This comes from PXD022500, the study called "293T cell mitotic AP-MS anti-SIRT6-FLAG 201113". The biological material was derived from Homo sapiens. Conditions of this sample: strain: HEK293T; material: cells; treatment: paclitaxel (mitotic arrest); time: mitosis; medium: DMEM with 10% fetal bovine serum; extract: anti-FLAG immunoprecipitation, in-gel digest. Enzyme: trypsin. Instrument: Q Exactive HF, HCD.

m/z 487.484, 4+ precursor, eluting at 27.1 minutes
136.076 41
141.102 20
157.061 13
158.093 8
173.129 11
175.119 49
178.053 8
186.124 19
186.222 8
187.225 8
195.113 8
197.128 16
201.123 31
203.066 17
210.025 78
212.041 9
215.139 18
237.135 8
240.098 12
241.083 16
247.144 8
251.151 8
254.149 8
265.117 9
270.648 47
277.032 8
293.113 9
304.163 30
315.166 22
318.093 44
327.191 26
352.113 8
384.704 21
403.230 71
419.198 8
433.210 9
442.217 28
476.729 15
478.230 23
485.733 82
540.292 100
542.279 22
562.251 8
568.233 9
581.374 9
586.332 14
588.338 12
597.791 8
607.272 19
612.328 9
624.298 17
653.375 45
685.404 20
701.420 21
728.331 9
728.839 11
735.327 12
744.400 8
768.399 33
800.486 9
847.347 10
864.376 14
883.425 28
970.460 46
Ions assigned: 175.119 -> y1 +R | 304.163 -> y2 +E | 403.230 -> y3 +V | 540.292 -> y4 +H | 270.648 -> y4^2 | 653.375 -> y5 +L | 327.191 -> y5^2 | 768.399 -> y6 +D | 384.704 -> y6^2 | 883.425 -> y7 +D | 442.217 -> y7^2 | 970.460 -> y8 +S | 485.733 -> y8^2 | 542.279 -> y9^2 +L | 186.124 -> b1 +(+57.02)-K | 315.166 -> b2 +E | 478.230 -> b3 +Y | 607.272 -> b4 +E | 735.327 -> b5 +Q | 864.376 -> b6 +E | 158.093 -> y1-17 | 433.210 -> y7-18^2 | 476.729 -> y8-18^2 | 597.791 -> y10-18^2 | 847.347 -> b6-17 | 173.129 -> int(LS-28) | 201.123 -> int(LS) | 203.066 -> int(SD) | 237.135 -> int(HV) | 251.151 -> int(LH) | 265.117 -> int(EY-28) | 293.113 -> int(EY) | 318.093 -> int(SDD) | 136.076 -> immonium Y
Leading candidate: (+57.02)-KEYEQELSDDLHVER
Est. probability: 60%
Other possibilities: K(+57.02)EYEQELSDDLHVER 30%
Localization is not certain.
Protein: Large ribosomal subunit protein mL55 (MRPL55, Q7Z7F7); Species: Homo sapiens; Precursor neutral mass: 1945.907 Da